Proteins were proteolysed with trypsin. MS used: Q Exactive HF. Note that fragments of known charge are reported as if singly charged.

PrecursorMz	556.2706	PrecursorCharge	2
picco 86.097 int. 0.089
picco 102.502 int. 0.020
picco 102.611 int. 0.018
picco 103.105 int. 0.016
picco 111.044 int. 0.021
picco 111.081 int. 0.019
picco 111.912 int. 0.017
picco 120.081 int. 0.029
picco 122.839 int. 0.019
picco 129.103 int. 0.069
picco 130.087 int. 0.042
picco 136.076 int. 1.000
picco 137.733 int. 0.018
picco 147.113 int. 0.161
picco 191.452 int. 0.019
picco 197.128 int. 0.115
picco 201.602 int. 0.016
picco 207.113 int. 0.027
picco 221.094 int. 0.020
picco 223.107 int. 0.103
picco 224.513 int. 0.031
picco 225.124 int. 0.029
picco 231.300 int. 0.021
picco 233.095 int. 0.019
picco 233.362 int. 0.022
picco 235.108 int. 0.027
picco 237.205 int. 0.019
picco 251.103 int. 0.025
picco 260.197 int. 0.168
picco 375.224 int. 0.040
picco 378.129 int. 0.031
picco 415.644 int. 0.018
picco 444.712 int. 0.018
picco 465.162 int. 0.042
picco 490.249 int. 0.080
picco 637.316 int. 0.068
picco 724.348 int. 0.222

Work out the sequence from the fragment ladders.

Since the precursor at m/z 556.2706 has charge 2+, its neutral mass is 1110.527 Da.

y series, read from the C-terminus, starting from water plus a proton (19.018):
y1 147.113: +128.095 = K
y2 260.197: +113.084 = L/I
y3 375.224: +115.027 = D
y4 490.249: +115.025 = D
y5 637.316: +147.067 = F
y6 724.348: +87.032 = S
MH+ exceeds the last y ion by 387.19, corresponding to a stretch that the mass alone does not identify

These singly charged ions give only part of the sequence: (387.19 Da)SFDDLK. L is written for L/I.

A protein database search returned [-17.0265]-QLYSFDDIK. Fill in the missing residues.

- [-17.0265]-QLY: calculated 387.179, observed 387.19
Its calculated mass is 1110.523 Da, and the precursor gives 1110.527.

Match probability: 99%
Peak labels:
86.097 immonium L/I
120.081 immonium F
129.103 y1-H2O
130.087 y1-NH3
136.076 immonium Y
147.113 y1
197.128 a2
207.113 b2-H2O
223.107 internal-YS-CO
225.124 b2
235.108 internal-SF
251.103 internal-YS
260.197 y2
375.224 y3
378.129 internal-FDD
465.162 internal-SFDD
490.249 y4
637.316 y5
724.348 y6